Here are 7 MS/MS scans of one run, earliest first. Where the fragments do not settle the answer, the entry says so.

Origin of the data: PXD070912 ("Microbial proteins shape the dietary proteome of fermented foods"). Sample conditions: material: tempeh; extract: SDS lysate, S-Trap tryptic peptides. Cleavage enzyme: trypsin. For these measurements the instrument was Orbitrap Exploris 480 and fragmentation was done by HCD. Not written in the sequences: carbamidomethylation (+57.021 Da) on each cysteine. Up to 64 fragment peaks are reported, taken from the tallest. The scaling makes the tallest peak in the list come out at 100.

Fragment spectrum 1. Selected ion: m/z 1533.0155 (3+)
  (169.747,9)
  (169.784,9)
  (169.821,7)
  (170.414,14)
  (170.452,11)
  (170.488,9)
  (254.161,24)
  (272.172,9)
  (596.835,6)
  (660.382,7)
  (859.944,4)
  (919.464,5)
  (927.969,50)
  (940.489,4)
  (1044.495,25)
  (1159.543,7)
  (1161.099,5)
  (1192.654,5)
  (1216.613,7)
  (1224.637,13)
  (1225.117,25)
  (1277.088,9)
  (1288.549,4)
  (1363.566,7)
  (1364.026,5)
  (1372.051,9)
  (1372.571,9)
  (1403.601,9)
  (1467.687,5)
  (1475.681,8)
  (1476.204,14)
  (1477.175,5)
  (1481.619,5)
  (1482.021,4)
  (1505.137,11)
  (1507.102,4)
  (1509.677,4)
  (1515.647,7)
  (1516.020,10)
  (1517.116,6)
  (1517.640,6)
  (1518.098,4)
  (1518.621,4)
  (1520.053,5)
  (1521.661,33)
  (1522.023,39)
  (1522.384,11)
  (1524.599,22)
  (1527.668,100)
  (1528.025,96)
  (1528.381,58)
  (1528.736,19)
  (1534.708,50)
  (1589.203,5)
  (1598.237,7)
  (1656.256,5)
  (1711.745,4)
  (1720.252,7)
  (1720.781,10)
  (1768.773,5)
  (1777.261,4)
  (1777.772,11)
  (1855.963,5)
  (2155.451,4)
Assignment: RPSHGKHEDDEDEDEEEDQPRPDHP(+15.99)PQRPSRPEQQEPR (10%); RPSHGKHEDDEDEDEEEDQPRPDHPP(+15.99)QRPSRPEQQEPR (10%); RPSHGKHEDDEDEDEEEDQPRPDHPPQRP(+15.99)SRPEQQEPR (10%); RPSHGKHEDDEDEDEEEDQPRPDHPPQRPSRP(+15.99)EQQEPR (10%)
The site of the modification is ambiguous.
Marked peaks (best match):
  (169.747,9) [none]
  (169.784,9) [none]
  (169.821,7) [none]
  (170.414,14) [none]
  (170.452,11) [none]
  (170.488,9) [none]
  (254.161,24) [b2]
  (272.172,9) [y2]
  (596.835,6) [none]
  (660.382,7) [none]
  (859.944,4) [none]
  (919.464,5) [y15-NH3++]
  (927.969,50) [y15++]
  (940.489,4) [none]
  (1044.495,25) [b9]
  (1159.543,7) [b10]
  (1161.099,5) [none]
  (1192.654,5) [none]
  (1216.613,7) [none]
  (1224.637,13) [y20++]
  (1225.117,25) [none]
  (1277.088,9) [none]
  (1288.549,4) [b11]
  (1363.566,7) [b23-NH3++]
  (1364.026,5) [none]
  (1372.051,9) [b23++]
  (1372.571,9) [none]
  (1403.601,9) [b12]
  (1467.687,5) [none]
  (1475.681,8) [y24++]
  (1476.204,14) [none]
  (1477.175,5) [none]
  (1481.619,5) [none]
  (1482.021,4) [none]
  (1505.137,11) [none]
  (1507.102,4) [none]
  (1509.677,4) [none]
  (1515.647,7) [none]
  (1516.020,10) [none]
  (1517.116,6) [none]
  (1517.640,6) [none]
  (1518.098,4) [none]
  (1518.621,4) [none]
  (1520.053,5) [none]
  (1521.661,33) [none]
  (1522.023,39) [none]
  (1522.384,11) [none]
  (1524.599,22) [none]
  (1527.668,100) [none]
  (1528.025,96) [none]
  (1528.381,58) [none]
  (1528.736,19) [none]
  (1534.708,50) [none]
  (1589.203,5) [y26-NH3++]
  (1598.237,7) [none]
  (1656.256,5) [none]
  (1711.745,4) [none]
  (1720.252,7) [none]
  (1720.781,10) [none]
  (1768.773,5) [y29-NH3++]
  (1777.261,4) [y29++]
  (1777.772,11) [y29++ iso1]
  (1855.963,5) [none]
  (2155.451,4) [none]

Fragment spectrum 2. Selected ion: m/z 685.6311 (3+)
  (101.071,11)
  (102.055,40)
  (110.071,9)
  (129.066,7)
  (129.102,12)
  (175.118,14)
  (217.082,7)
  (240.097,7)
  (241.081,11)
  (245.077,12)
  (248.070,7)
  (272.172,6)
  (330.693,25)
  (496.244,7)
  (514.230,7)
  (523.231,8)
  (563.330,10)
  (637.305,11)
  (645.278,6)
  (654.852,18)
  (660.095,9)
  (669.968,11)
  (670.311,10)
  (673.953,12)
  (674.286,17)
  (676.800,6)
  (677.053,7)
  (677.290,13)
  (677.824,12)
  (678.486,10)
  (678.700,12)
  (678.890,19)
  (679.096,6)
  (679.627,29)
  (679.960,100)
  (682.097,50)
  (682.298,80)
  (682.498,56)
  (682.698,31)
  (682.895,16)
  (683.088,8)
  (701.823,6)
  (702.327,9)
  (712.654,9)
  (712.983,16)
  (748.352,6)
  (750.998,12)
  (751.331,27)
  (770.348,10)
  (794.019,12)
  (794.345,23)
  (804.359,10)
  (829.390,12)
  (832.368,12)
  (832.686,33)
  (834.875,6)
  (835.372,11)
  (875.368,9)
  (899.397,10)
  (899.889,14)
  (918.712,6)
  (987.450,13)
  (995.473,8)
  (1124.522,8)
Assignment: QEEEHEQREEQEW(+15.99)PR (65%)
Marked peaks:
  (101.071,11) [a1]
  (102.055,40) [imm(E)]
  (110.071,9) [imm(H)]
  (129.066,7) [none]
  (129.102,12) [none]
  (175.118,14) [y1]
  (217.082,7) [none]
  (240.097,7) [b2-H2O]
  (241.081,11) [b2-NH3]
  (245.077,12) [none]
  (248.070,7) [none]
  (272.172,6) [y2]
  (330.693,25) [none]
  (496.244,7) [none]
  (514.230,7) [none]
  (523.231,8) [none]
  (563.330,10) [none]
  (637.305,11) [y9++]
  (645.278,6) [none]
  (654.852,18) [none]
  (660.095,9) [none]
  (669.968,11) [none]
  (670.311,10) [none]
  (673.953,12) [none]
  (674.286,17) [none]
  (676.800,6) [none]
  (677.053,7) [none]
  (677.290,13) [none]
  (677.824,12) [none]
  (678.486,10) [none]
  (678.700,12) [none]
  (678.890,19) [none]
  (679.096,6) [none]
  (679.627,29) [precursor-H2O+++]
  (679.960,100) [precursor-NH3+++]
  (682.097,50) [none]
  (682.298,80) [none]
  (682.498,56) [none]
  (682.698,31) [none]
  (682.895,16) [none]
  (683.088,8) [none]
  (701.823,6) [y10++]
  (702.327,9) [y10++ iso1]
  (712.654,9) [none]
  (712.983,16) [none]
  (748.352,6) [none]
  (750.998,12) [none]
  (751.331,27) [none]
  (770.348,10) [y11++]
  (794.019,12) [none]
  (794.345,23) [none]
  (804.359,10) [none]
  (829.390,12) [none]
  (832.368,12) [none]
  (832.686,33) [none]
  (834.875,6) [y12++]
  (835.372,11) [y12++ iso1]
  (875.368,9) [none]
  (899.397,10) [y13++]
  (899.889,14) [none]
  (918.712,6) [none]
  (987.450,13) [none]
  (995.473,8) [none]
  (1124.522,8) [none]

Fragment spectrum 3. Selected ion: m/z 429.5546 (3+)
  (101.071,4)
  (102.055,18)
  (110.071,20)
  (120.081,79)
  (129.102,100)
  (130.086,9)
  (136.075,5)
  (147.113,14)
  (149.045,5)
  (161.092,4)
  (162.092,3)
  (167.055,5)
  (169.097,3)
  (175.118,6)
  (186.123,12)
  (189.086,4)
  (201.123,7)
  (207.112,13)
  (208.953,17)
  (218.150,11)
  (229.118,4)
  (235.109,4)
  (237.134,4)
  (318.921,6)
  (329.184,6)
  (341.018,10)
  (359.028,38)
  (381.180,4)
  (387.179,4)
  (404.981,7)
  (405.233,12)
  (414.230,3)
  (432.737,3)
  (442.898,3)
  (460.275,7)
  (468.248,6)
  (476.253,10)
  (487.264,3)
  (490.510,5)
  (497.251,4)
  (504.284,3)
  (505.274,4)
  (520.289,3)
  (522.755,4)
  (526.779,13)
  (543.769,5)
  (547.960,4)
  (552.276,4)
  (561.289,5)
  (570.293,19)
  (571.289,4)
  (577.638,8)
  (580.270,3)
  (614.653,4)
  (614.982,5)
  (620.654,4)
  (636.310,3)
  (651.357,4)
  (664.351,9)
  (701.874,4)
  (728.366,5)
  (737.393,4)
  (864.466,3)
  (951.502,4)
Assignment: FSTSSLHSHGVK (99%)
Chemical formula: C56H87N17O18 | Cleavage: one end was not made by the enzyme | Order taken from the database: S5-L6, H7-V11
Marked peaks:
  (101.071,4) [none]
  (102.055,18) [none]
  (110.071,20) [imm(H)]
  (120.081,79) [imm(F)]
  (129.102,100) [y1-H2O]
  (130.086,9) [y1-NH3]
  (136.075,5) [none]
  (147.113,14) [y1]
  (149.045,5) [none]
  (161.092,4) [none]
  (162.092,3) [none]
  (167.055,5) [none]
  (169.097,3) [none]
  (175.118,6) [none]
  (186.123,12) [none]
  (189.086,4) [none]
  (201.123,7) [none]
  (207.112,13) [a2]
  (208.953,17) [none]
  (218.150,11) [none]
  (229.118,4) [none]
  (235.109,4) [b2]
  (237.134,4) [none]
  (318.921,6) [none]
  (329.184,6) [none]
  (341.018,10) [none]
  (359.028,38) [none]
  (381.180,4) [none]
  (387.179,4) [none]
  (404.981,7) [none]
  (405.233,12) [none]
  (414.230,3) [none]
  (432.737,3) [y8++]
  (442.898,3) [none]
  (460.275,7) [none]
  (468.248,6) [none]
  (476.253,10) [y9++]
  (487.264,3) [none]
  (490.510,5) [none]
  (497.251,4) [none]
  (504.284,3) [none]
  (505.274,4) [none]
  (520.289,3) [none]
  (522.755,4) [none]
  (526.779,13) [y10++]
  (543.769,5) [none]
  (547.960,4) [none]
  (552.276,4) [none]
  (561.289,5) [y11-H2O++]
  (570.293,19) [y11++]
  (571.289,4) [none]
  (577.638,8) [none]
  (580.270,3) [none]
  (614.653,4) [none]
  (614.982,5) [none]
  (620.654,4) [none]
  (636.310,3) [none]
  (651.357,4) [none]
  (664.351,9) [y6]
  (701.874,4) [none]
  (728.366,5) [none]
  (737.393,4) [none]
  (864.466,3) [y8]
  (951.502,4) [y9]

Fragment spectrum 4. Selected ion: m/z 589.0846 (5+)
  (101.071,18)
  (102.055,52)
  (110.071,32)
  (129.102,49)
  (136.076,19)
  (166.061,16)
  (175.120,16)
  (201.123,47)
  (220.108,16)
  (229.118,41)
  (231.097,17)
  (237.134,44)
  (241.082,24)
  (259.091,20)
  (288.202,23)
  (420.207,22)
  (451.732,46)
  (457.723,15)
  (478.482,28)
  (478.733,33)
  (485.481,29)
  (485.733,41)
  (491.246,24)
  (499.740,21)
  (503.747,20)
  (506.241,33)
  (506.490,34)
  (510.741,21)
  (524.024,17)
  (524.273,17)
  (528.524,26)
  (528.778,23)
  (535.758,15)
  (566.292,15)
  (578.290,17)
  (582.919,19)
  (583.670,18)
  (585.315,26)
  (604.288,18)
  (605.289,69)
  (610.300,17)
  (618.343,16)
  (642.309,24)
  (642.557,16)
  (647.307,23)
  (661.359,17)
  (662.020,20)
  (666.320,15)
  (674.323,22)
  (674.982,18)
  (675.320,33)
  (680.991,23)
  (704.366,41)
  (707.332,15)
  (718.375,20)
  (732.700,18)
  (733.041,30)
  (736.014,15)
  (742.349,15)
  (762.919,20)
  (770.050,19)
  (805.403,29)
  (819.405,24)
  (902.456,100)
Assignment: VHTTTHETVVTTHNHN(+0.98)QTPSINASGEK (35%); VHTTTHETVVTTHN(+0.98)HNQTPSINASGEK (30%); VHTTTHETVVTTHNHNQ(+0.98)TPSINASGEK (10%)
The site of the modification is ambiguous.
Marked peaks (best match):
  (101.071,18) [imm(Q)]
  (102.055,52) [imm(E)]
  (110.071,32) [imm(H)]
  (129.102,49) [y1-H2O]
  (136.076,19) [none]
  (166.061,16) [none]
  (175.120,16) [none]
  (201.123,47) [none]
  (220.108,16) [none]
  (229.118,41) [none]
  (231.097,17) [none]
  (237.134,44) [b2]
  (241.082,24) [none]
  (259.091,20) [none]
  (288.202,23) [none]
  (420.207,22) [y4]
  (451.732,46) [y9++]
  (457.723,15) [none]
  (478.482,28) [none]
  (478.733,33) [none]
  (485.481,29) [none]
  (485.733,41) [none]
  (491.246,24) [y5]
  (499.740,21) [none]
  (503.747,20) [b9++]
  (506.241,33) [none]
  (506.490,34) [none]
  (510.741,21) [none]
  (524.024,17) [none]
  (524.273,17) [none]
  (528.524,26) [none]
  (528.778,23) [none]
  (535.758,15) [none]
  (566.292,15) [none]
  (578.290,17) [none]
  (582.919,19) [none]
  (583.670,18) [none]
  (585.315,26) [none]
  (604.288,18) [b16+++]
  (605.289,69) [y6]
  (610.300,17) [none]
  (618.343,16) [none]
  (642.309,24) [none]
  (642.557,16) [none]
  (647.307,23) [none]
  (661.359,17) [none]
  (662.020,20) [none]
  (666.320,15) [none]
  (674.323,22) [none]
  (674.982,18) [none]
  (675.320,33) [none]
  (680.991,23) [none]
  (704.366,41) [none]
  (707.332,15) [none]
  (718.375,20) [y7]
  (732.700,18) [none]
  (733.041,30) [none]
  (736.014,15) [none]
  (742.349,15) [none]
  (762.919,20) [none]
  (770.050,19) [none]
  (805.403,29) [y8]
  (819.405,24) [none]
  (902.456,100) [y9]

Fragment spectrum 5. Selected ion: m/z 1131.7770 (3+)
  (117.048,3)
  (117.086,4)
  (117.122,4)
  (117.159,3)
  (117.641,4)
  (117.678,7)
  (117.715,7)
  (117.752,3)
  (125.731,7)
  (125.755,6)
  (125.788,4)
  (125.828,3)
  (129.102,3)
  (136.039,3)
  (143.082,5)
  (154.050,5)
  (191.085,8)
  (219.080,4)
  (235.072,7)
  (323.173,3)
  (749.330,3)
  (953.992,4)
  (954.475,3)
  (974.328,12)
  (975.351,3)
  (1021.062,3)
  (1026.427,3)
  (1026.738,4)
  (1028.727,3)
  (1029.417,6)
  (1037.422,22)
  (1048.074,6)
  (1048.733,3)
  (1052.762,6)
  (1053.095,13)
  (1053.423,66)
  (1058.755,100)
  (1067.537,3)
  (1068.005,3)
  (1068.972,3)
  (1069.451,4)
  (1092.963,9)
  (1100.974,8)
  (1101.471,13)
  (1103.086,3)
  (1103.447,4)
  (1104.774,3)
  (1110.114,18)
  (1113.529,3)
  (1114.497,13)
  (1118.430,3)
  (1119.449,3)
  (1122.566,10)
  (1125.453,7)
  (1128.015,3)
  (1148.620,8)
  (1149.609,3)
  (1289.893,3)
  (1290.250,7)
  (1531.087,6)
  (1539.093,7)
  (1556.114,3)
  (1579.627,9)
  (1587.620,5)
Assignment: SMPPQCSCEDIRLNSCHSDCKSCM(+15.99)CTR as its M+1 isotope (55%)
Marked peaks:
  (117.048,3) [none]
  (117.086,4) [none]
  (117.122,4) [none]
  (117.159,3) [none]
  (117.641,4) [none]
  (117.678,7) [none]
  (117.715,7) [none]
  (117.752,3) [none]
  (125.731,7) [none]
  (125.755,6) [none]
  (125.788,4) [none]
  (125.828,3) [none]
  (129.102,3) [none]
  (136.039,3) [none]
  (143.082,5) [none]
  (154.050,5) [none]
  (191.085,8) [a2]
  (219.080,4) [b2]
  (235.072,7) [none]
  (323.173,3) [none]
  (749.330,3) [none]
  (953.992,4) [none]
  (954.475,3) [none]
  (974.328,12) [none]
  (975.351,3) [none]
  (1021.062,3) [none]
  (1026.427,3) [none]
  (1026.738,4) [none]
  (1028.727,3) [none]
  (1029.417,6) [none]
  (1037.422,22) [none]
  (1048.074,6) [none]
  (1048.733,3) [none]
  (1052.762,6) [none]
  (1053.095,13) [none]
  (1053.423,66) [none]
  (1058.755,100) [y25+++]
  (1067.537,3) [none]
  (1068.005,3) [none]
  (1068.972,3) [none]
  (1069.451,4) [none]
  (1092.963,9) [none]
  (1100.974,8) [y17++]
  (1101.471,13) [y17++ iso1]
  (1103.086,3) [none]
  (1103.447,4) [none]
  (1104.774,3) [none]
  (1110.114,18) [precursor-CH4SO+++]
  (1113.529,3) [none]
  (1114.497,13) [none]
  (1118.430,3) [y8]
  (1119.449,3) [none]
  (1122.566,10) [none]
  (1125.453,7) [precursor-H2O+++]
  (1128.015,3) [none]
  (1148.620,8) [none]
  (1149.609,3) [none]
  (1289.893,3) [none]
  (1290.250,7) [none]
  (1531.087,6) [none]
  (1539.093,7) [y24++]
  (1556.114,3) [none]
  (1579.627,9) [none]
  (1587.620,5) [y25++]

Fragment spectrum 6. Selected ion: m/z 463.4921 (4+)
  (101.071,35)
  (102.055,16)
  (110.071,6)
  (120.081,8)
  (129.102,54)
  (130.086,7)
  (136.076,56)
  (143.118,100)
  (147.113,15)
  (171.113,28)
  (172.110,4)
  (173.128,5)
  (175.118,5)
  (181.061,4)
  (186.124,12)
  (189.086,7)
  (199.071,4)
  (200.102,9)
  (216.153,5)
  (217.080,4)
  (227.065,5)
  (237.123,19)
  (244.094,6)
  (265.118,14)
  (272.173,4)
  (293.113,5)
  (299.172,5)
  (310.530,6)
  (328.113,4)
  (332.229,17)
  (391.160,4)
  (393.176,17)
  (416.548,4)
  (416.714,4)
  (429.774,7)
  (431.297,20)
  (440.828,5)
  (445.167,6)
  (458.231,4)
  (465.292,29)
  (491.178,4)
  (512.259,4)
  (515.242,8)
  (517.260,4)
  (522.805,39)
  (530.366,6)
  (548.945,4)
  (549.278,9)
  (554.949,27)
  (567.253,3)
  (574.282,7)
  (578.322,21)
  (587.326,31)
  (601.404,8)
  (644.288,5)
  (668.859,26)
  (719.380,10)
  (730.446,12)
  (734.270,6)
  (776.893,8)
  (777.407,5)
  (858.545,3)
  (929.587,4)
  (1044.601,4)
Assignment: AVQDTYEN(+0.98)AKEAVVGKK (99%)
Chemical formula: C80H131N21O29 | Order taken from the database: A1-V2, G15-K16
Marked peaks:
  (101.071,35) [imm(Q)]
  (102.055,16) [imm(E)]
  (110.071,6) [none]
  (120.081,8) [none]
  (129.102,54) [y1-H2O]
  (130.086,7) [y1-NH3]
  (136.076,56) [imm(Y)]
  (143.118,100) [a2]
  (147.113,15) [y1]
  (171.113,28) [b2]
  (172.110,4) [none]
  (173.128,5) [none]
  (175.118,5) [none]
  (181.061,4) [none]
  (186.124,12) [internal GK]
  (189.086,7) [internal DT-CO]
  (199.071,4) [internal DT-H2O]
  (200.102,9) [none]
  (216.153,5) [y4++]
  (217.080,4) [internal DT]
  (227.065,5) [none]
  (237.123,19) [internal TY-CO]
  (244.094,6) [internal QD]
  (265.118,14) [internal TY]
  (272.173,4) [none]
  (293.113,5) [internal YE]
  (299.172,5) [b3]
  (310.530,6) [y9+++]
  (328.113,4) [none]
  (332.229,17) [y3]
  (391.160,4) [none]
  (393.176,17) [none]
  (416.548,4) [none]
  (416.714,4) [none]
  (429.774,7) [y8++]
  (431.297,20) [y4]
  (440.828,5) [none]
  (445.167,6) [none]
  (458.231,4) [none]
  (465.292,29) [y9++]
  (491.178,4) [none]
  (512.259,4) [none]
  (515.242,8) [b5]
  (517.260,4) [none]
  (522.805,39) [y10++]
  (530.366,6) [y5]
  (548.945,4) [none]
  (549.278,9) [none]
  (554.949,27) [none]
  (567.253,3) [none]
  (574.282,7) [none]
  (578.322,21) [y11-H2O++]
  (587.326,31) [y11++]
  (601.404,8) [y6]
  (644.288,5) [none]
  (668.859,26) [y12++]
  (719.380,10) [y13++]
  (730.446,12) [y7]
  (734.270,6) [none]
  (776.893,8) [y14++]
  (777.407,5) [none]
  (858.545,3) [y8]
  (929.587,4) [none]
  (1044.601,4) [y10]

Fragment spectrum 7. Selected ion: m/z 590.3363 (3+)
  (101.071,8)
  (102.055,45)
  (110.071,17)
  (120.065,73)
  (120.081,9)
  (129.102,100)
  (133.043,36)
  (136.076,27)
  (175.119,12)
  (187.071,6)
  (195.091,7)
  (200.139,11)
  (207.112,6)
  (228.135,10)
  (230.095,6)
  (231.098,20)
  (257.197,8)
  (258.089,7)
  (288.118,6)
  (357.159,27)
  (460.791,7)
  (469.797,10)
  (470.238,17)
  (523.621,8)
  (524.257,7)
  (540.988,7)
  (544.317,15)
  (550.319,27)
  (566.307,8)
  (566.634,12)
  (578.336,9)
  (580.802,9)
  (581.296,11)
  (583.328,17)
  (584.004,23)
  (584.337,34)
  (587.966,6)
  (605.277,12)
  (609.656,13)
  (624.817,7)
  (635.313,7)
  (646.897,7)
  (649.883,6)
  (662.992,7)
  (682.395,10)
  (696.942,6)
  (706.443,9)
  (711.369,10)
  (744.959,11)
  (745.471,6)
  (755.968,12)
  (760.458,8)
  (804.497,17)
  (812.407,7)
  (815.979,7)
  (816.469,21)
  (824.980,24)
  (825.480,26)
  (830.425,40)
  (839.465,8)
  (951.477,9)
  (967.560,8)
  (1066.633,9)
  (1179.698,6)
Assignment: CPVLIVKKPKPTTGET as its M+1 isotope (99%)
Chemical formula: C79H138N20O23S | Order taken from the database: P9-K10, P11-G14
Marked peaks:
  (101.071,8) [none]
  (102.055,45) [y1-H2O]
  (110.071,17) [none]
  (120.065,73) [y1]
  (120.081,9) [none]
  (129.102,100) [none]
  (133.043,36) [a1]
  (136.076,27) [none]
  (175.119,12) [none]
  (187.071,6) [internal GE]
  (195.091,7) [none]
  (200.139,11) [none]
  (207.112,6) [none]
  (228.135,10) [none]
  (230.095,6) [a2]
  (231.098,20) [y2-H2O]
  (257.197,8) [internal KK]
  (258.089,7) [b2]
  (288.118,6) [y3-H2O]
  (357.159,27) [b3]
  (460.791,7) [b8-H2O++]
  (469.797,10) [b8++]
  (470.238,17) [b4]
  (523.621,8) [none]
  (524.257,7) [none]
  (540.988,7) [none]
  (544.317,15) [none]
  (550.319,27) [none]
  (566.307,8) [none]
  (566.634,12) [none]
  (578.336,9) [none]
  (580.802,9) [none]
  (581.296,11) [none]
  (583.328,17) [b5]
  (584.004,23) [precursor-H2O+++]
  (584.337,34) [precursor-NH3+++]
  (587.966,6) [none]
  (605.277,12) [y6]
  (609.656,13) [none]
  (624.817,7) [none]
  (635.313,7) [none]
  (646.897,7) [none]
  (649.883,6) [y12++]
  (662.992,7) [none]
  (682.395,10) [b6]
  (696.942,6) [none]
  (706.443,9) [y13++]
  (711.369,10) [none]
  (744.959,11) [none]
  (745.471,6) [none]
  (755.968,12) [y14++]
  (760.458,8) [b14++]
  (804.497,17) [y15++]
  (812.407,7) [y8-H2O]
  (815.979,7) [b15-H2O++]
  (816.469,21) [b15-NH3++]
  (824.980,24) [b15++]
  (825.480,26) [b15++ iso1]
  (830.425,40) [y8]
  (839.465,8) [none]
  (951.477,9) [none]
  (967.560,8) [none]
  (1066.633,9) [none]
  (1179.698,6) [none]